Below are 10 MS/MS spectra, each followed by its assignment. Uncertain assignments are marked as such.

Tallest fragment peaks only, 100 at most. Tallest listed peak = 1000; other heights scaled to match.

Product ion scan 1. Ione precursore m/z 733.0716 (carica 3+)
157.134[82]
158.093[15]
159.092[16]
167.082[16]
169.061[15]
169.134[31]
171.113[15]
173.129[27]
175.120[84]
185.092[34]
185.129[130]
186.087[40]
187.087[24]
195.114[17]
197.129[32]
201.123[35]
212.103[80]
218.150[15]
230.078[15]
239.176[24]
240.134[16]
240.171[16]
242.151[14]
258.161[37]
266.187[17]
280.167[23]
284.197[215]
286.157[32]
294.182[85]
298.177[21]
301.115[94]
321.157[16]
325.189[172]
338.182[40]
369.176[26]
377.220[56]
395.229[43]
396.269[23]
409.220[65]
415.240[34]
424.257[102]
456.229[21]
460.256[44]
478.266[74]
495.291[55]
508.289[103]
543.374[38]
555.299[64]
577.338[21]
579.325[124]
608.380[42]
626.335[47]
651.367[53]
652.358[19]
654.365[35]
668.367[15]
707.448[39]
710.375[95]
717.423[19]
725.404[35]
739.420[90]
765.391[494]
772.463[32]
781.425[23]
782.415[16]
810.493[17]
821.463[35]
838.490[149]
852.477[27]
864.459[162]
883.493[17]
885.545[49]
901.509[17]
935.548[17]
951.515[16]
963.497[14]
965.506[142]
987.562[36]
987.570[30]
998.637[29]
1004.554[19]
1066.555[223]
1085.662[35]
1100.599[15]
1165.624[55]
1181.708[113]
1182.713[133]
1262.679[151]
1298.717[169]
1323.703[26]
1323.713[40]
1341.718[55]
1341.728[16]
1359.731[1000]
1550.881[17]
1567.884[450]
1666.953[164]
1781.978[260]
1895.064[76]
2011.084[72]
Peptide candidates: {"AIVMPNLVPPVTTVDAAVAYR": "very strong, 99%"}
Intensity explained: 58%
Bonds covered: 17 of 20
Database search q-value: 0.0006
Observed mass: 2196.193 Da
Fragment matches: [(157.134, "a2"), (158.093, "y1-NH3"), (169.134, "VP-CO internal"), (171.113, "AV internal"), (173.129, "VT-CO internal"), (175.120, "y1"), (185.129, "b2"), (195.114, "PP internal"), (197.129, "VP internal"), (201.123, "VT internal"), (212.103, "PN internal"), (242.151, "AAV internal"), (266.187, "b3-H2O"), (280.167, "PVT-H2O internal"), (284.197, "b3"), (294.182, "VPP internal"), (298.177, "PVT internal"), (321.157, "y2-NH3"), (325.189, "PNL internal"), (338.182, "y2"), (395.229, "PPVT internal"), (409.220, "y3"), (415.240, "b4"), (424.257, "PNLV internal"), (456.229, "MPNL internal"), (508.289, "y4"), (579.325, "y5"), (626.335, "b6"), (739.420, "b7"), (765.391, "y7"), (810.493, "a8"), (821.463, "b8-NH3"), (838.490, "b8"), (864.459, "y8"), (935.548, "b9"), (965.506, "y9"), (1066.555, "y10"), (1165.624, "y11"), (1262.679, "y12"), (1341.718, "y13-H2O"), (1359.731, "y13")]

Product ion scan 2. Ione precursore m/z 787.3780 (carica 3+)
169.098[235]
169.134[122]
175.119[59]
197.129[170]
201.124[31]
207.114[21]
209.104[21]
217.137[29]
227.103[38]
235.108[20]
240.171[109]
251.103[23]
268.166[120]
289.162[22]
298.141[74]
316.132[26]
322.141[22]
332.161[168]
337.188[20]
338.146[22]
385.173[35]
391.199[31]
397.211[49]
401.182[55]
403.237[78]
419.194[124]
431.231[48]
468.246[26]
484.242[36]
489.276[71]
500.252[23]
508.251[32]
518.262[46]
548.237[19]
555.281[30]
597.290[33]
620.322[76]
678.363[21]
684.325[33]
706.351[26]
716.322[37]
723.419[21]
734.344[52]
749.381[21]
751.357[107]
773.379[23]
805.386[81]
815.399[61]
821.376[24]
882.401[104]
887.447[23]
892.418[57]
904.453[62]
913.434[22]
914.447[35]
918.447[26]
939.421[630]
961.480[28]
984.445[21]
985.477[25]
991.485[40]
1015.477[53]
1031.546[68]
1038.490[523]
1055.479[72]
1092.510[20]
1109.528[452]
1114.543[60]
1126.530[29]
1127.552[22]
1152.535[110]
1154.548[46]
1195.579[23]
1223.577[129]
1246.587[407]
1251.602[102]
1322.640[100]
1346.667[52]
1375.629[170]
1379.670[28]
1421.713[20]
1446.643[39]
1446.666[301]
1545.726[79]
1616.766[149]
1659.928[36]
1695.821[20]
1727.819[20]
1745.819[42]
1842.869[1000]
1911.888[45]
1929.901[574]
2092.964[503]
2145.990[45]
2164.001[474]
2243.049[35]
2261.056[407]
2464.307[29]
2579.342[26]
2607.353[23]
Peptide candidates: {"VPAYSPEAVAEHAVGMMMSLNR": "very strong, 99%"}
Intensity explained: 83%
Bonds covered: 20 of 21
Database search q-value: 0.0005
Observed mass: 2359.112 Da
Fragment matches: [(169.098, "PA internal"), (169.134, "a2"), (175.119, "y1"), (197.129, "b2"), (201.124, "SL internal"), (207.114, "AY-CO internal"), (209.104, "HA internal"), (227.103, "PE internal"), (235.108, "AY internal"), (240.171, "a3"), (251.103, "YS internal"), (268.166, "b3"), (289.162, "y2"), (298.141, "PEA internal"), (322.141, "AYS internal"), (332.161, "PAY internal"), (338.146, "AEH internal"), (385.173, "SPEA internal"), (397.211, "PEAV internal"), (403.237, "a4"), (419.194, "PAYS internal"), (431.231, "b4"), (468.246, "PEAVA internal"), (489.276, "y4"), (500.252, "b5-H2O"), (518.262, "b5"), (597.290, "PEAVAE internal"), (620.322, "y5"), (751.357, "y6"), (805.386, "b16²⁺"), (815.399, "b8"), (882.401, "y7"), (939.421, "y8"), (1038.490, "y9"), (1092.510, "y10-NH3"), (1109.528, "y10"), (1114.543, "b11"), (1246.587, "y11"), (1251.602, "b12"), (1322.640, "b13"), (1375.629, "y12"), (1421.713, "b14"), (1446.666, "y13"), (1545.726, "y14"), (1616.766, "y15"), (1727.819, "y16-H2O"), (1745.819, "y16"), (1842.869, "y17"), (1911.888, "y18-H2O"), (1929.901, "y18"), (2092.964, "y19"), (2145.990, "y20-H2O"), (2164.001, "y20"), (2243.049, "y21-H2O"), (2261.056, "y21")]

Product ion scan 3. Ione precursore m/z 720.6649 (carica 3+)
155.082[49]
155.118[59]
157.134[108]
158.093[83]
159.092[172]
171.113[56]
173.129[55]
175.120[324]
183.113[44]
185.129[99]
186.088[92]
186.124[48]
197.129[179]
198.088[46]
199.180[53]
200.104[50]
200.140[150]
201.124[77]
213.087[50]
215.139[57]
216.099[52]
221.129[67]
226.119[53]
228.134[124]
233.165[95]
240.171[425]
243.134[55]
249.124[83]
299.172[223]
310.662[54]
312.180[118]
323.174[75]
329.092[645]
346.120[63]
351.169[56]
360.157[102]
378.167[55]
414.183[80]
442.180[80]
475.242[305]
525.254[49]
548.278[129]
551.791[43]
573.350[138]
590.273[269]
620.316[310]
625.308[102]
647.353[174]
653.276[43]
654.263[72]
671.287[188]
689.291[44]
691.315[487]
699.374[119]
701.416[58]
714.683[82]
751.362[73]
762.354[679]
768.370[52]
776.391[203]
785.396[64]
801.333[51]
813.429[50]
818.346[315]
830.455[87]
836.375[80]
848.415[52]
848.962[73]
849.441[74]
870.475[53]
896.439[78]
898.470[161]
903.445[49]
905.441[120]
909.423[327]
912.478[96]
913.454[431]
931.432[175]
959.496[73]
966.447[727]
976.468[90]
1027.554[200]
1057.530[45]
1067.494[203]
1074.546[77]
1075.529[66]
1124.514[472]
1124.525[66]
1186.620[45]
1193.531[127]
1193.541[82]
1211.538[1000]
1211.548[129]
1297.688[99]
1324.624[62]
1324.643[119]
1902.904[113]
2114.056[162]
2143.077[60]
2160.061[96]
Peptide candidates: {"QGC[Carbamidomethyl]IETFISGTGFATDYHR": "very strong, 99%"}
Intensity explained: 46%
Bonds covered: 15 of 18
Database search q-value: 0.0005
Observed mass: 2158.973 Da
Fragment matches: [(158.093, "a2"), (173.129, "IS-CO internal"), (175.120, "y1"), (183.113, "IS-H2O internal"), (186.088, "b2"), (198.088, "GTG-H2O internal"), (201.124, "IS internal"), (215.139, "IE-CO internal"), (216.099, "GTG internal"), (221.129, "TF-CO internal"), (243.134, "IE internal"), (249.124, "TF internal"), (312.180, "y2"), (329.092, "b3-NH3"), (346.120, "b3"), (360.157, "ETF-H2O internal"), (378.167, "ETF internal"), (442.180, "b4-NH3"), (475.242, "y3"), (590.273, "y4"), (671.287, "b6-H2O"), (689.291, "b6"), (691.315, "y5"), (762.354, "y6"), (818.346, "b7-H2O"), (909.423, "y7"), (931.432, "b8-H2O"), (966.447, "y8"), (1067.494, "y9"), (1124.514, "y10"), (1193.531, "y11-H2O"), (1211.548, "y11"), (1324.624, "y12")]

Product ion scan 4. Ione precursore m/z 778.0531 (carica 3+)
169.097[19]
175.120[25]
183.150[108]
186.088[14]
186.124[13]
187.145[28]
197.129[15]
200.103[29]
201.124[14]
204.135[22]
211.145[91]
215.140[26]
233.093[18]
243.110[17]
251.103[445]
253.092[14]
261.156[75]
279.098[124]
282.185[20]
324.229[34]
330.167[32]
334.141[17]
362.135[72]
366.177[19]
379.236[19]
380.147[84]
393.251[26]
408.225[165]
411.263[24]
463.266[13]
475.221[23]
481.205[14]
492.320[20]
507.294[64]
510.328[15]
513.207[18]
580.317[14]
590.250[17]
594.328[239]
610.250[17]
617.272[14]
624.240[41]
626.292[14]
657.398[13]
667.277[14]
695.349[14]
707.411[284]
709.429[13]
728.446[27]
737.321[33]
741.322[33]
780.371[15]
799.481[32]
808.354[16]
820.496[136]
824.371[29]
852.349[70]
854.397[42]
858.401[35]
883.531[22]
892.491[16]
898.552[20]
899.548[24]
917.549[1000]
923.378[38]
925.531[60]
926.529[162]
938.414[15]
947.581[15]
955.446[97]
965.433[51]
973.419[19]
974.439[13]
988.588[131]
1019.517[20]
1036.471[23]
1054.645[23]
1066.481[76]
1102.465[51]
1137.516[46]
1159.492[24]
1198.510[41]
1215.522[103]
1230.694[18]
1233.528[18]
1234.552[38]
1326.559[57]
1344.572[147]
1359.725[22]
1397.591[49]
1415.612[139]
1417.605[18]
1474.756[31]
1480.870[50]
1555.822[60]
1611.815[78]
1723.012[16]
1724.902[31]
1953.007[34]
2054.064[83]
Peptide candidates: {"DYTLDIHDEGGQAPLLSVFGGK": "very strong, 99%"}
Intensity explained: 72%
Bonds covered: 17 of 21
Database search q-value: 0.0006
Observed mass: 2331.137 Da
Fragment matches: [(169.097, "AP internal"), (183.150, "PL-CO internal"), (186.088, "GQ internal"), (186.124, "y2-H2O"), (187.145, "TL-CO internal"), (197.129, "TL-H2O internal"), (200.103, "QA internal"), (201.124, "LS internal"), (204.135, "y2"), (211.145, "PL internal"), (215.140, "TL internal"), (243.110, "GGQ internal"), (251.103, "a2"), (253.092, "HD internal"), (261.156, "y3"), (279.098, "b2"), (282.185, "APL internal"), (324.229, "PLL internal"), (330.167, "TLD internal"), (362.135, "b3-H2O"), (366.177, "DIH internal"), (380.147, "b3"), (408.225, "y4"), (411.263, "PLLS internal"), (475.221, "b4-H2O"), (481.205, "DIHD internal"), (507.294, "y5"), (510.328, "PLLSV internal"), (590.250, "b5-H2O"), (594.328, "y6"), (657.398, "PLLSVF internal"), (707.411, "y7"), (820.496, "y8"), (858.401, "b7"), (917.549, "y9"), (988.588, "y10"), (1102.465, "b9"), (1159.492, "b10"), (1198.510, "b11-H2O"), (1230.694, "y13"), (1326.559, "b12-H2O"), (1344.572, "b12"), (1359.725, "y14"), (1397.591, "b13-H2O"), (1415.612, "b13"), (1474.756, "y15"), (1611.815, "y16"), (1724.902, "y17"), (1953.007, "y19"), (2054.064, "y20")]

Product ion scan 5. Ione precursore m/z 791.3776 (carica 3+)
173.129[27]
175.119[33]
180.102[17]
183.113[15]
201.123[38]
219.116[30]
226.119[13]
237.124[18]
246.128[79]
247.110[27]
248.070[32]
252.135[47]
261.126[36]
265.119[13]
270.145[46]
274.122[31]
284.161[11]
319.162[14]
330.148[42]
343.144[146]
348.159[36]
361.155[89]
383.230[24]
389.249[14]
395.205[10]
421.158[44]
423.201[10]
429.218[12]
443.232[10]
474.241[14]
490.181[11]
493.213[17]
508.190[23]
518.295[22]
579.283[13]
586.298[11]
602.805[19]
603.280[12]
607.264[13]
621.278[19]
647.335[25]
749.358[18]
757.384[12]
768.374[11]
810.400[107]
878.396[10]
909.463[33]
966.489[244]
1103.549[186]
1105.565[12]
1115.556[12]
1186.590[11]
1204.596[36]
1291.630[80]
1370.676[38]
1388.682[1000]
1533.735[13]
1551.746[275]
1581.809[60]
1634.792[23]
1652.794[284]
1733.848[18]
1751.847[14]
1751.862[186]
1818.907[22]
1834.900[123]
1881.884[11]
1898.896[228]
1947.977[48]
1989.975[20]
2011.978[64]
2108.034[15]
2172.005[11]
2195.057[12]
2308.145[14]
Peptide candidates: {"LSC[Carbamidomethyl]IM[Oxidation]VTYPSTHGVYEETIR": "very strong, 99%"}
Intensity explained: 89%
Bonds covered: 17 of 19
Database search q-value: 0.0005
Observed mass: 2371.111 Da
Fragment matches: [(173.129, "a2"), (175.119, "y1"), (183.113, "b2-H2O"), (201.123, "b2"), (219.116, "M[Oxidation]V-CO internal"), (237.124, "TY-CO internal"), (246.128, "C[Carbamidomethyl]I-CO internal"), (247.110, "M[Oxidation]V internal"), (248.070, "SC[Carbamidomethyl] internal"), (261.126, "IM[Oxidation] internal"), (265.119, "TY internal"), (274.122, "C[Carbamidomethyl]I internal"), (330.148, "M[Oxidation]VT-H2O internal"), (343.144, "b3-H2O"), (348.159, "M[Oxidation]VT internal"), (361.155, "b3"), (389.249, "y3"), (395.205, "THGV internal"), (421.158, "C[Carbamidomethyl]IM[Oxidation] internal"), (423.201, "PSTH internal"), (474.241, "b4"), (508.190, "SC[Carbamidomethyl]IM[Oxidation] internal"), (518.295, "y4"), (602.805, "y10²⁺"), (621.278, "b5"), (647.335, "y5"), (810.400, "y6"), (909.463, "y7"), (966.489, "y8"), (1103.549, "y9"), (1186.590, "y10-H2O"), (1204.596, "y10"), (1291.630, "y11"), (1370.676, "y12-H2O"), (1388.682, "y12"), (1533.735, "y13-H2O"), (1551.746, "y13"), (1634.792, "y14-H2O"), (1652.794, "y14"), (1733.848, "y15-H2O"), (1751.862, "y15"), (1834.900, "y16-CH4SO"), (1881.884, "y16-NH3"), (1898.896, "y16"), (1947.977, "y17-CH4SO"), (2011.978, "y17"), (2172.005, "y18"), (2195.057, "y19-CH4SO")]

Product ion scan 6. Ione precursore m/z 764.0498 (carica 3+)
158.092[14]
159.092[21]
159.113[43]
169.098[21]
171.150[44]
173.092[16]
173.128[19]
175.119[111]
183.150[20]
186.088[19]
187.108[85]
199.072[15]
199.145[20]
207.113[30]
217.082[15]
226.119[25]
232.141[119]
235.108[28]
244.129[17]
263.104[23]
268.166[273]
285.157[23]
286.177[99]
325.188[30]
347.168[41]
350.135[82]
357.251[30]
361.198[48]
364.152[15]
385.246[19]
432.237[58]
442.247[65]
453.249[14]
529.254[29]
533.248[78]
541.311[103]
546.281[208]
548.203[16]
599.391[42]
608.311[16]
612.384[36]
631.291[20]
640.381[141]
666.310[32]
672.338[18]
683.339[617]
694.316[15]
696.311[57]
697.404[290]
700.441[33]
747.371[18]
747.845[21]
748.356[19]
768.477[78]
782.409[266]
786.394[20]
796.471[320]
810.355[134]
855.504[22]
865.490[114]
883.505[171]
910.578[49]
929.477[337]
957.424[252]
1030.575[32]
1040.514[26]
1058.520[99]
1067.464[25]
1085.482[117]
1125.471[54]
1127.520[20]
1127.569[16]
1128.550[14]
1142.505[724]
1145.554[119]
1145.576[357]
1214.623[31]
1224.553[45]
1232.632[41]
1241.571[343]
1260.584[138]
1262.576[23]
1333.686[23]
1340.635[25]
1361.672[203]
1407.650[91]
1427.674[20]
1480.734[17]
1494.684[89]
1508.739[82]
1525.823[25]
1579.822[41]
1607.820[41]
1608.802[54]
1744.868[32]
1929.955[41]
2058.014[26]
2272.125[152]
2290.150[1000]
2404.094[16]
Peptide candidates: {"RGVEVVGVSFDSEFVHNAWR": "very strong, 99%"}
Intensity explained: 66%
Bonds covered: 16 of 19
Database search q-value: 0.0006
Observed mass: 2289.128 Da
Fragment matches: [(158.092, "y1-NH3"), (159.092, "immonium W"), (159.113, "VS-CO internal"), (169.098, "VS-H2O internal"), (171.150, "VV-CO internal"), (175.119, "y1"), (186.088, "NA internal"), (187.108, "VS internal"), (199.072, "SE-H2O internal"), (199.145, "VV internal"), (207.113, "SF-CO internal"), (217.082, "SE internal"), (226.119, "GVS-H2O internal"), (235.108, "SF internal"), (244.129, "GVS internal"), (263.104, "FD internal"), (350.135, "SFD internal"), (361.198, "y2"), (364.152, "SEF internal"), (432.237, "y3"), (442.247, "b4"), (529.254, "y4-NH3"), (541.311, "b5"), (546.281, "y4"), (608.311, "b12-NH3²⁺"), (612.384, "a6"), (640.381, "b6"), (666.310, "y5-NH3"), (672.338, "b13-H2O²⁺"), (683.339, "y5"), (697.404, "b7"), (747.845, "y12²⁺"), (768.477, "a8"), (782.409, "y6"), (796.471, "b8"), (855.504, "a9"), (865.490, "b9-H2O"), (883.505, "b9"), (929.477, "y7"), (1030.575, "b10"), (1040.514, "y8-H2O"), (1058.520, "y8"), (1145.554, "y9"), (1145.576, "parent²⁺"), (1214.623, "b12-H2O"), (1232.632, "b12"), (1260.584, "y10"), (1333.686, "a13"), (1361.672, "b13"), (1407.650, "y11"), (1494.684, "y12"), (1508.739, "b14"), (1579.822, "a15"), (1607.820, "b15"), (1744.868, "b16"), (1929.955, "b18"), (2290.150, "parent")]

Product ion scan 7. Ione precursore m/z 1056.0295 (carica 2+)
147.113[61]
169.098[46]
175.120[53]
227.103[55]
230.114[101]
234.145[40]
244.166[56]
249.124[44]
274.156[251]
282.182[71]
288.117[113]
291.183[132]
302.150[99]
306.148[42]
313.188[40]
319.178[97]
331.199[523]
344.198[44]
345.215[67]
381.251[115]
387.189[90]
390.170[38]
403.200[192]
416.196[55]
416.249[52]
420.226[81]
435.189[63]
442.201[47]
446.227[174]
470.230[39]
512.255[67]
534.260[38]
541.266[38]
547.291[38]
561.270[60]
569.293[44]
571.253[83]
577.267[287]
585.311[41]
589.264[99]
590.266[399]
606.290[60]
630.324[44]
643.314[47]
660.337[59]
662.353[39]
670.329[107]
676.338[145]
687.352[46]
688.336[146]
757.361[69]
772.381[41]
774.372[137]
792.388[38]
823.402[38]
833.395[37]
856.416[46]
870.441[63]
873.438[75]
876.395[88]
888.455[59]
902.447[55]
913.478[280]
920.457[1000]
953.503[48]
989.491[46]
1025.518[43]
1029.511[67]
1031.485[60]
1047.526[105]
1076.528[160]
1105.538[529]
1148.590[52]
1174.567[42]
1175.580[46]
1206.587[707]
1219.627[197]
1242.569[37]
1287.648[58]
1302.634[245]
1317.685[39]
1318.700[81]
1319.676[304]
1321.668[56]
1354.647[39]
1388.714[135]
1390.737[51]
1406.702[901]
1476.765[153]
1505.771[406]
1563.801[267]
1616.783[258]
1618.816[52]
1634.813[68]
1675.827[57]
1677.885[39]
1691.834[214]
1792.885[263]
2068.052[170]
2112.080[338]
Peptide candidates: {"GFTQLSASTDSTSEVLAATPK": "weak, 50%", "GFTQLSSATDSTSEVLAATPK": "very weak, 20%", "something else": "very weak, 30%"}
The peaks leave doubt about the order of one residue pair.
Observed mass: 2110.044 Da
Fragment matches, taking the likeliest candidate: [(147.113, "y1"), (244.166, "y2"), (306.148, "b3"), (345.215, "y3"), (416.196, "b4-H2O"), (416.249, "y4"), (547.291, "b5"), (660.337, "y13²⁺"), (687.352, "b7-H2O"), (688.336, "b7-NH3"), (774.372, "b8-H2O"), (792.388, "b8"), (876.395, "b9-NH3"), (1047.526, "parent-NH3²⁺"), (1302.634, "y13-NH3"), (1319.676, "y13"), (1388.714, "y14-H2O"), (1406.702, "y14"), (1677.885, "y17")]

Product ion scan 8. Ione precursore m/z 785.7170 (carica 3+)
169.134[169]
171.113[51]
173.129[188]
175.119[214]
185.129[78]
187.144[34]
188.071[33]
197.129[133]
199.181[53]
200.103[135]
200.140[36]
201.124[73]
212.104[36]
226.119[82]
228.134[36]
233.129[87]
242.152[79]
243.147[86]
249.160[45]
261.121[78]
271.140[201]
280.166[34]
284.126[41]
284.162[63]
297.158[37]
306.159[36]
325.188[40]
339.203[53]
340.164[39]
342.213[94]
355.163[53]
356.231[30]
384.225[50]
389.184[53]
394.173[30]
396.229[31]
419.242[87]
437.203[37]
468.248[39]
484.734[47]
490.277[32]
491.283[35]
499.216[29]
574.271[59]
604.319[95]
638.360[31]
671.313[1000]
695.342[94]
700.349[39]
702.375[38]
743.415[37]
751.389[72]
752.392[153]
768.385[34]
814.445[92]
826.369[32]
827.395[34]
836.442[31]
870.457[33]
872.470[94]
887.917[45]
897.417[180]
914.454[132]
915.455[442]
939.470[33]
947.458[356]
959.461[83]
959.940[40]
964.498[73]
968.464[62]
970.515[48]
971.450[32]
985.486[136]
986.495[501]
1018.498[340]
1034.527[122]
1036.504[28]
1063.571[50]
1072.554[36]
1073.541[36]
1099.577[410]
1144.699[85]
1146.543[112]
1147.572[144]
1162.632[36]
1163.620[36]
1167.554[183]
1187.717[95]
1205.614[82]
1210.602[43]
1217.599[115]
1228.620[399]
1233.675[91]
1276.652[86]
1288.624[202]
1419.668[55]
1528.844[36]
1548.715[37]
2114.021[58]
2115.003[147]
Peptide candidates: {"AGLPVSGPQEMAAQAYLPHMMR": "very strong, 99%"}
Intensity explained: 31%
Bonds covered: 14 of 21
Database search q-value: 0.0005
Observed mass: 2354.129 Da
Fragment matches: [(175.119, "y1"), (242.152, "b3"), (271.140, "AAQ internal"), (284.162, "PVS internal"), (306.159, "y2"), (339.203, "b4"), (355.163, "PQE internal"), (437.203, "y3"), (671.313, "y5"), (947.458, "y7"), (959.461, "y17²⁺"), (1018.498, "y8"), (1146.543, "y9"), (1217.599, "y10"), (1288.624, "y11"), (1419.668, "y12"), (1548.715, "y13"), (2114.021, "y19")]

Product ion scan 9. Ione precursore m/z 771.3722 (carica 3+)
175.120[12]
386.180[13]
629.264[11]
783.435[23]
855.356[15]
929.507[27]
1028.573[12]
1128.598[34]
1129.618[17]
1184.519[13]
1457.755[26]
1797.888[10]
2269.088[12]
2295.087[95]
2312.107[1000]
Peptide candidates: {"RNDENPEITDRFEFFIGGR": "strong, 90%"}
Intensity explained: 86%
Bonds covered: 6 of 18
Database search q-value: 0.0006
Observed mass: 2311.095 Da
Fragment matches: [(175.120, "y1"), (386.180, "b3"), (629.264, "b5"), (855.356, "b7"), (1128.598, "y9"), (1184.519, "b10"), (1457.755, "y12"), (1797.888, "y15"), (2312.107, "parent")]

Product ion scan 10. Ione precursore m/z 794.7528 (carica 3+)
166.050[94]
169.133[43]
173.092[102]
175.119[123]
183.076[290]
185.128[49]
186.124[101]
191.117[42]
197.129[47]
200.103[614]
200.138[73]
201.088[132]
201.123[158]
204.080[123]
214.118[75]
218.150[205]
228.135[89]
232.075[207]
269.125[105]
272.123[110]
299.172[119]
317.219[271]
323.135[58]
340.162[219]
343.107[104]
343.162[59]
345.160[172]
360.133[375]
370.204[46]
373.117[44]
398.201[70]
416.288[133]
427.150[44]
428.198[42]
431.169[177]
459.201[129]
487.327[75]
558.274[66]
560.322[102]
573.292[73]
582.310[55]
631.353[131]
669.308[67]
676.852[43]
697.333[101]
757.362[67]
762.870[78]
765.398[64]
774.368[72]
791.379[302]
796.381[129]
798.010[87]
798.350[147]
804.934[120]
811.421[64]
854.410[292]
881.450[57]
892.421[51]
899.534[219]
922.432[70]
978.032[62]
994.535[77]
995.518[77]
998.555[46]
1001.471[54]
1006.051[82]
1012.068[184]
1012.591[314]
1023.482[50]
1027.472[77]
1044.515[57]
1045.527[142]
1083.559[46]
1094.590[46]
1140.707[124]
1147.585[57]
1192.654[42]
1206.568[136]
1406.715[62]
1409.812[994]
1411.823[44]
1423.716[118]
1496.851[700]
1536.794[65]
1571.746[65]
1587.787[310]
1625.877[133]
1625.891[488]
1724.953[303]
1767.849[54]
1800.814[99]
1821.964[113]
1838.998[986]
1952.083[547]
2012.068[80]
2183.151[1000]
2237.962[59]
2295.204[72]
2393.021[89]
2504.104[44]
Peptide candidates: {"AQC[Carbamidomethyl]AINVESPGDKLNANLAVVAK": "very strong, 99%"}
Intensity explained: 62%
Bonds covered: 14 of 22
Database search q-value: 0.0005
Observed mass: 2381.237 Da
Fragment matches: [(183.076, "b2-NH3"), (185.128, "AI internal"), (186.124, "NV-CO internal"), (200.103, "b2"), (200.138, "y2-H2O"), (201.123, "y2-NH3"), (204.080, "C[Carbamidomethyl]A-CO internal"), (214.118, "NV internal"), (218.150, "y2"), (228.135, "IN internal"), (232.075, "C[Carbamidomethyl]A internal"), (299.172, "AIN internal"), (317.219, "y3"), (343.107, "b3-NH3"), (343.162, "NVE internal"), (345.160, "C[Carbamidomethyl]AI internal"), (360.133, "b3"), (398.201, "PGDK internal"), (416.288, "y4"), (431.169, "b4"), (459.201, "C[Carbamidomethyl]AIN internal"), (487.327, "y5"), (757.362, "b7"), (804.934, "y16-NH3²⁺"), (899.534, "y9"), (1012.068, "y20²⁺"), (1083.559, "y21-NH3²⁺"), (1140.707, "y11"), (1147.585, "y22-NH3²⁺"), (1409.812, "y14"), (1496.851, "y15"), (1625.891, "y16"), (1724.953, "y17"), (1821.964, "y18-NH3"), (1838.998, "y18"), (1952.083, "y19"), (2183.151, "y21")]

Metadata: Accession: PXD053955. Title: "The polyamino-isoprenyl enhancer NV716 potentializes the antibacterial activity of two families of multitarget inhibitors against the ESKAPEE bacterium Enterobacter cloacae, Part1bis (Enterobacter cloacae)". Species of origin: Enterobacter cloacae. Peptides were generated by digestion with trypsin. Instrument for these spectra: Q Exactive Plus. Processing: isotope clusters collapsed and converted to charge 1; other peaks left as measured.